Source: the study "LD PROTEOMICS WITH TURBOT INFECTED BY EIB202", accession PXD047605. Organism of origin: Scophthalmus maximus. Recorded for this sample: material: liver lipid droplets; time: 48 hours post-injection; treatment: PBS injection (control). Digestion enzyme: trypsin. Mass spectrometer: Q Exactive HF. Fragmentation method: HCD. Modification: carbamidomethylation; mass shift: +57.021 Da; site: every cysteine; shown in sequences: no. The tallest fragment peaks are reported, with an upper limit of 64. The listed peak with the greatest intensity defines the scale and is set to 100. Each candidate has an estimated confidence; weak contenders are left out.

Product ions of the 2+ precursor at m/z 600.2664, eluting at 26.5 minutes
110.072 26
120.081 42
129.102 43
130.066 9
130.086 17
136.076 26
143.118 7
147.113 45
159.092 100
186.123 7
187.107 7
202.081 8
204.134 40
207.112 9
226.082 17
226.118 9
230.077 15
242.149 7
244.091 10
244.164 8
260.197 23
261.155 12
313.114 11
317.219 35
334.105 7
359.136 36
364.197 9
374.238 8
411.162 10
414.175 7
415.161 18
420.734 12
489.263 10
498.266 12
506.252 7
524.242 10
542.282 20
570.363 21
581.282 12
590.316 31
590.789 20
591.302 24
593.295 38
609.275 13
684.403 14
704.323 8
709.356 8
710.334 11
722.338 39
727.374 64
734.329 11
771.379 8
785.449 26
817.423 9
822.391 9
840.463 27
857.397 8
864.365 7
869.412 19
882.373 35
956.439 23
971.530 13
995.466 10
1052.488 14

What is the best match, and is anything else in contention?
ENSFESMDLK (almost certain)

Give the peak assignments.
  120.081 imm F
  129.102 y1-H2O+
  130.086 y1-NH3+
  147.113 y1+
  226.082 b2-H2O+
  244.091 b2+
  260.197 y2+
  313.114 b3-H2O+
  334.105 internal SMD
  593.295 y5+
  704.323 y6-H2O+
  722.338 y6+
  869.412 y7+
  956.439 y8+

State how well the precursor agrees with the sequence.
+0.5 ppm, based on a calculated m/z of 600.2661.